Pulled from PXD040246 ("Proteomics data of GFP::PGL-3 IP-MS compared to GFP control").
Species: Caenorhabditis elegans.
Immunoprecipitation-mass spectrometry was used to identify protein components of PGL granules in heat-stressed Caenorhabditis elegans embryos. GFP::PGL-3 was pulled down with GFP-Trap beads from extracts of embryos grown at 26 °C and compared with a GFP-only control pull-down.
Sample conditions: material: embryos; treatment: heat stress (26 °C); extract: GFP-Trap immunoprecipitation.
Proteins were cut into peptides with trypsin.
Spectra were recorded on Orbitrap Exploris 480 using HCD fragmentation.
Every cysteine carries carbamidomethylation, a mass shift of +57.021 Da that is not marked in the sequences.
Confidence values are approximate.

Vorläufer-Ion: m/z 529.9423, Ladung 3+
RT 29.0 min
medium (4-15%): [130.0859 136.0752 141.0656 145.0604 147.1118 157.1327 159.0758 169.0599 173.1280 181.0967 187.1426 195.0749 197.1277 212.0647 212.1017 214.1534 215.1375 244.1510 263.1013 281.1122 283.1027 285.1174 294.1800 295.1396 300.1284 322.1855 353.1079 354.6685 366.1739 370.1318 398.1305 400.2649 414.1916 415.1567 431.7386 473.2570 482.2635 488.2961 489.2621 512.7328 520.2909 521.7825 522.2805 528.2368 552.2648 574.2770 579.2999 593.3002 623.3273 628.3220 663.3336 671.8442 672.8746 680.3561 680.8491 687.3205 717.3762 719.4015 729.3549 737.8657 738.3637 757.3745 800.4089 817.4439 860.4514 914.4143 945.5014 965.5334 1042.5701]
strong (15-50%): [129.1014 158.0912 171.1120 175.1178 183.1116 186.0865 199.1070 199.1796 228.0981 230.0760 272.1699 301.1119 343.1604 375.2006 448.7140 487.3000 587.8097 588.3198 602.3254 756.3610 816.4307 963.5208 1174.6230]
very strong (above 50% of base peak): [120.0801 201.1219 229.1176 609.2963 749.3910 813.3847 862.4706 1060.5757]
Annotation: 175.1178 [y1 +R], 272.1699 [y2 +P], 400.2649 [y3 +K], 487.3000 [y4 +S], 244.1510 [y4^2], 602.3254 [y5 +D], 749.3910 [y6 +F], 375.2006 [y6^2], 862.4706 [y7 +L], 431.7386 [y7^2], 963.5208 [y8 +T], 482.2635 [y8^2], 1060.5757 [y9 +P], 1174.6230 [y10 +N], 587.8097 [y10^2], 623.3273 [y11^2 +A], 680.3561 [y12^2 +N], 737.8657 [y13^2 +D], 229.1176 [b2 +LD], 343.1604 [b3 +N], 414.1916 [b4 +A], 528.2368 [b5 +N], 158.0912 [y1-NH3], 945.5014 [y8-H2O], 473.2570 [y8-H2O^2], 1042.5701 [y9-H2O], 521.7825 [y9-H2O^2], 522.2805 [y9-NH3^2], 579.2999 [y10-NH3^2], 671.8442 [y12-NH3^2], 729.3549 [y13-NH3^2], 201.1219 [a2], 171.1120 [int PT-CO], 181.0967 [int PT-H2O], 186.0865 [int NA], 187.1426 [int TL-CO], 197.1277 [int TL-H2O], 199.1070 [int PT], 212.1017 [int NP], 215.1375 [int TL], 230.0760 [int DN], 263.1013 [int FD], 300.1284 [int NAN], 301.1119 [int DNA], 415.1567 [int DNAN], 120.0801 [F immonium], 738.3637 [y13^2 M+1]
Candidate: LDNANPTLFDSKPR [firm]
PTMs: none; Formula: C69H110N20O23; Calculated monoisotopic mass: 1586.8053 Da; Mass error: -0.1 ppm; Explained intensity: 60%; Protein: MIP18 family protein F45G2.10 (F45G2.10, O62252); Species: Caenorhabditis elegans